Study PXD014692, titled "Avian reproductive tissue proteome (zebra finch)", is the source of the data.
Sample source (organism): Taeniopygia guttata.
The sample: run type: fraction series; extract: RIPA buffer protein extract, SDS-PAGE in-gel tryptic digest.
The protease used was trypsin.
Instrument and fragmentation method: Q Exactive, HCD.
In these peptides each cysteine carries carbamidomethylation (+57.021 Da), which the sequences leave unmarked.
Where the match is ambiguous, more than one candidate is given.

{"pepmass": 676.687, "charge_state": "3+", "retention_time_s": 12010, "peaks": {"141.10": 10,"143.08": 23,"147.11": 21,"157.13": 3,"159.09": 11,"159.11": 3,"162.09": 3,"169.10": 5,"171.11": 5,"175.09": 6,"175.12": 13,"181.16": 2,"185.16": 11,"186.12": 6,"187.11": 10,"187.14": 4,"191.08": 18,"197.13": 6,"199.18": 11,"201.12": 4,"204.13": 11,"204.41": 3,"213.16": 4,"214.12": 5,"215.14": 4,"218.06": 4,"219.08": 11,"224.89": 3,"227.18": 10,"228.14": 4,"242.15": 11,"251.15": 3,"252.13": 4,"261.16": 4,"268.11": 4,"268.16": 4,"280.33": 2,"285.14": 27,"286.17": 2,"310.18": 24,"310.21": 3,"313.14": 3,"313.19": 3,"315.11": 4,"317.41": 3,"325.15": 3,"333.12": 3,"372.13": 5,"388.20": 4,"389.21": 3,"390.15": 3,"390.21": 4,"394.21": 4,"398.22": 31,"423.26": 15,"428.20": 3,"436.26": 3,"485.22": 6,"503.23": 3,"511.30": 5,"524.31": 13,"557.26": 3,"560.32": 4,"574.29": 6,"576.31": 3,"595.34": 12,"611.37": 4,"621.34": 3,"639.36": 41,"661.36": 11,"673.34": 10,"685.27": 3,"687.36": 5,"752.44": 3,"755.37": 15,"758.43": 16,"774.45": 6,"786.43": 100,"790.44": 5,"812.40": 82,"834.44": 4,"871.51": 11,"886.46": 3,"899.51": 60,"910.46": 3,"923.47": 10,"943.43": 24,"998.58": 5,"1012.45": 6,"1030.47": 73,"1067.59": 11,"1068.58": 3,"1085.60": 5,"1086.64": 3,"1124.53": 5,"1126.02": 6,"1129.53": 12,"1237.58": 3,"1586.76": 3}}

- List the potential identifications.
  #1 FHLLGAFLVSMGCATLYK | 99%

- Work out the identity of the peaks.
  y1 = 147.11, internal-VS-CO = 159.11, internal-VS-H2O = 169.10, internal-LG = 171.11, internal-LV-CO = 185.16, internal-VS = 187.11, internal-TL-CO = 187.14, internal-SM-CO = 191.08, internal-TL-H2O = 197.13, internal-LL-CO = 199.18, internal-LV = 213.16, internal-TL = 215.14, internal-GC = 218.06, internal-SM = 219.08, internal-LL = 227.18, internal-LGA = 242.15, internal-HL = 251.15, internal-FL = 261.16, b2 = 285.14, y2 = 310.18, internal-CAT-H2O = 315.11, internal-CAT = 333.12, internal-GCAT = 390.15, b3 = 398.22, y3 = 423.26, b4 = 511.30, y4 = 524.31, a6 = 611.37, b6-H2O = 621.34, b6 = 639.36, y6 = 755.37, a7 = 758.43, b7 = 786.43, y7 = 812.40, a8 = 871.51, b8 = 899.51, y8 = 943.43, b9 = 998.58, y9-H2O = 1012.45, y9 = 1030.47, y10 = 1129.53

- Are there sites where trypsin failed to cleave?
  The peptide contains none.

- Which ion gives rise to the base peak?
  Ion: b7. m/z: 786.43. Corresponds to the first 7 residues (FHLLGAF), charge 1+.

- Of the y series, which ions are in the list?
  y1, y2, y3, y4, y6, y7, y8, y9 and y10.